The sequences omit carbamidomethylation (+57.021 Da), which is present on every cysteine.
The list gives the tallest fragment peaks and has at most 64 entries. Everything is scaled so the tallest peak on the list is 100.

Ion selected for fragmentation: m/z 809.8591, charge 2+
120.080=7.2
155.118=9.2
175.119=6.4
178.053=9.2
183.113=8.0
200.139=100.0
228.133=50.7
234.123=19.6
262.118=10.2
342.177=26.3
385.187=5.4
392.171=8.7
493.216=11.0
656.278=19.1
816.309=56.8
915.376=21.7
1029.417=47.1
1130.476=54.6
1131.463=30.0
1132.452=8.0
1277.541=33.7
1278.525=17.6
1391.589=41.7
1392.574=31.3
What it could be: {"NINFTNVCYTGCR": "99%"}
Modifications: only the fixed ones; Precursor mass error: +0.5 ppm; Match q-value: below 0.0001; Source protein: FO synthase (fbiC, A0A9R0P3F5); Organism: Amycolatopsis mediterranei; Precursor neutral mass: 1617.704 Da; Order not fixed by the main ion series: N1-I2, G11-C12
Fragment assignments: 175.119 (y1), 392.171 (y3), 493.216 (y4), 656.278 (y5), 816.309 (y6), 915.376 (y7), 1029.417 (y8), 1130.476 (y9), 1277.541 (y10), 1391.589 (y11), 228.133 (b2), 342.177 (b3), 200.139 (a2), 234.123 (internal NF-CO), 262.118 (internal NF), 120.080 (imm(F))

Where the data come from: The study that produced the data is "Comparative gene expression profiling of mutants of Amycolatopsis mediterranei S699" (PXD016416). The analysed material came from Amycolatopsis mediterranei S699. Sample details: material: cells. Enzymatic digestion was performed using trypsin. MS instrument: Q Exactive.